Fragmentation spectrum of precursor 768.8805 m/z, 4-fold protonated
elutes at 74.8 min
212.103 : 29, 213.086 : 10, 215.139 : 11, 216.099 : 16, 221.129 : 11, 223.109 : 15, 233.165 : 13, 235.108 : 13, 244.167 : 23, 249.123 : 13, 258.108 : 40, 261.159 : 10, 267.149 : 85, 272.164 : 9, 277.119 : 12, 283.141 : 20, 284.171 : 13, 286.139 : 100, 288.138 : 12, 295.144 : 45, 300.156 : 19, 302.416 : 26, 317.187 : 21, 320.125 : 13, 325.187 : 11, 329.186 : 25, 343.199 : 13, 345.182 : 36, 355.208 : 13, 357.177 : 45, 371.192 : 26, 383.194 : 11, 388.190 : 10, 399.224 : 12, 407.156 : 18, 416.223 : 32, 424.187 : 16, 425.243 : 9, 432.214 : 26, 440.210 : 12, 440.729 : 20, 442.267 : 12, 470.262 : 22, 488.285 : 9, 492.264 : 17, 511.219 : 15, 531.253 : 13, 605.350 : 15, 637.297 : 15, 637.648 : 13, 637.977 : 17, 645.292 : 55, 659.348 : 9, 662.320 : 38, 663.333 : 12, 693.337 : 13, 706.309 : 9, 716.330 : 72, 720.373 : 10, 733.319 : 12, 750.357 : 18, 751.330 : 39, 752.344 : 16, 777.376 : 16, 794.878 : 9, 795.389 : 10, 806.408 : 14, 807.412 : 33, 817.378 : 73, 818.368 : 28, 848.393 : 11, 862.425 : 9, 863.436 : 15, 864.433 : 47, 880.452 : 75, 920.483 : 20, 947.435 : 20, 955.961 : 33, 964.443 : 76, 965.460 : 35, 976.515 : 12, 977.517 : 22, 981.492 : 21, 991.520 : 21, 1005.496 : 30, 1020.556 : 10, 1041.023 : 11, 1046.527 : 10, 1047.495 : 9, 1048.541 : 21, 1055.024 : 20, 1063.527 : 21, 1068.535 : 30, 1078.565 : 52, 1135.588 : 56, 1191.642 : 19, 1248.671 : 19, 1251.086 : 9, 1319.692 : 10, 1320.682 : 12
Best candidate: SYWK(cam)ALGISPFHEHAEVVFTANDSGPR
Probability: 55%
Runners-up: (cam)-SYWKALGISPFHEHAEVVFTANDSGPR [15%]; other [30%]
Localization is not certain.
Labelled peaks, assuming the first: 964.443 = y9; 817.378 = y8; 716.330 = y7; 645.292 = y6; 955.961 = b16++; 416.223 = y4; 1005.496 = b17++; 1063.527 = y10; 947.435 = y9-NH3; 1055.024 = b18++; 300.156 = int AEV; 750.357 = y14++; 637.977 = b16+++ isotope; 863.436 = b7; 223.109 = a2; 806.408 = b6; 693.337 = b5; 637.648 = b16+++; 531.253 = y5; 399.224 = int AEVV; 976.515 = b8; 1046.527 = b9-NH3

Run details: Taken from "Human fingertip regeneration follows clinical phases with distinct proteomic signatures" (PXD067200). The origin of the sample is Homo sapiens. The sample: material: wound fluid; clinical group: fingertip amputation wound; treatment: silicone finger cap. Protein cleavage by trypsin. These spectra were measured on Q Exactive HF.